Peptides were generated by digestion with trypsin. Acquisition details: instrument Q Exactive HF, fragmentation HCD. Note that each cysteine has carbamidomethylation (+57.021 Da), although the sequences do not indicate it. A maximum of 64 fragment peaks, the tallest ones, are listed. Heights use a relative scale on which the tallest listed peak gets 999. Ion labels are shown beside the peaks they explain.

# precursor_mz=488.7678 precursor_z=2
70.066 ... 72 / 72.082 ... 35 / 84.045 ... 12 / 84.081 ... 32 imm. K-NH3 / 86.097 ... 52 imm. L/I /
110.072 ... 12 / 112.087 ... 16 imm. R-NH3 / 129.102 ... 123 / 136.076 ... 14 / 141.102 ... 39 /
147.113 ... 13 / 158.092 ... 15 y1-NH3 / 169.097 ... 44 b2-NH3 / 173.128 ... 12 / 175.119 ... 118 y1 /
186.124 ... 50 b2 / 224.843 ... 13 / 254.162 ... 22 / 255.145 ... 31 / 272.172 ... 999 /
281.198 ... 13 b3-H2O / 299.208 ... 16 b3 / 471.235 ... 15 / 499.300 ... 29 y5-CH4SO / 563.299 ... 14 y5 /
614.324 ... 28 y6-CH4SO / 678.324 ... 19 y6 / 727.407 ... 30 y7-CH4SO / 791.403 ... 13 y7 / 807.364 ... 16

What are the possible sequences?
  GKLDGIAM[Oxidation]R	0.99

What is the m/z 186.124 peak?
Identity of m/z 186.124: b2 - the first 2 residues (GK), charge 1+.

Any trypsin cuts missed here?
1 (after K2).